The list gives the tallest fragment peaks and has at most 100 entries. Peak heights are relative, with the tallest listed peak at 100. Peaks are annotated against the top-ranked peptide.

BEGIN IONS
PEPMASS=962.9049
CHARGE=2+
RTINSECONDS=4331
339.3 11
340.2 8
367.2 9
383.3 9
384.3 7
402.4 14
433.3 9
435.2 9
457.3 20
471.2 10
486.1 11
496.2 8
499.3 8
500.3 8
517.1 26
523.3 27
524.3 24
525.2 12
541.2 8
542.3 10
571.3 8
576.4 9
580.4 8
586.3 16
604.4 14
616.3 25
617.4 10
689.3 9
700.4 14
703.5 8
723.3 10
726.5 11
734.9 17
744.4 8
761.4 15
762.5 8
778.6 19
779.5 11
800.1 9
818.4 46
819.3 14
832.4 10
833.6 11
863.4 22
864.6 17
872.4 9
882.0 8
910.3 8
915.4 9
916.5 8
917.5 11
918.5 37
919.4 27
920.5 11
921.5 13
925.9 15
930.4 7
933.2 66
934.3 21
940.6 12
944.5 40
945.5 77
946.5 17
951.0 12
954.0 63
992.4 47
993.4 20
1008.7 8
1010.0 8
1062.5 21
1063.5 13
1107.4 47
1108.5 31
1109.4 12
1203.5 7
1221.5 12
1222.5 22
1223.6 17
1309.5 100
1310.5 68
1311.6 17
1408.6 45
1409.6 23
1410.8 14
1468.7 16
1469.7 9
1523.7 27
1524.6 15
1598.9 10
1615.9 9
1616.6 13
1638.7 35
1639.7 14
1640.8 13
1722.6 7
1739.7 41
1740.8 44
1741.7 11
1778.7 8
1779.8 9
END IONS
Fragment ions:
1309.5	y10
1310.5	y10 isotope
954.0	precursor-H2O(2+)
1107.4	y8
992.4	y7
818.4	b7
1408.6	y11
1740.8	y14 isotope
1739.7	y14
1638.7	y13
1108.5	y8 isotope
1523.7	y12
517.1	b4
616.3	b5
1409.6	y11 isotope
863.4	y6
1222.5	y9
1062.5	b9
993.4	y7 isotope
457.3	y3
734.9	b12(2+)
1223.6	y9 isotope
1468.7	b12
586.3	y4
1524.6	y12 isotope
819.3	b7 isotope
1639.7	y13 isotope
700.4	y5
1063.5	b9 isotope
617.4	b5 isotope
915.4	b8-H2O
1469.7	b12 isotope
1779.8	b14 isotope
499.3	b4-H2O
1778.7	b14
703.5	b6
1722.6	y14-NH3
Shortlist:
* [Carbamidomethyl]-KTDDVSDDEYNEFYK (0.85)
Modified residues: carbamidomethylation on the N-terminus | Molecular formula: C83H117N19O34 | Mass error: -3.0 ppm | Matched intensity: 52% | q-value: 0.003 | Measured neutral mass: 1923.795 Da | Residues whose order the peaks leave open: F13-Y14

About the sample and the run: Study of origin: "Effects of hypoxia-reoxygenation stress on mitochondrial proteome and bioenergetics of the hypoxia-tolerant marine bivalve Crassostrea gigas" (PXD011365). The sample was taken from Magallana gigas. Experimental condition: material: gill mitochondria; extract: phosphoprotein-enriched mitochondrial proteins. Digest: trypsin. The technique used to fragment the peptides was CID. MS2 resolution: low (0.5 m/z tolerance).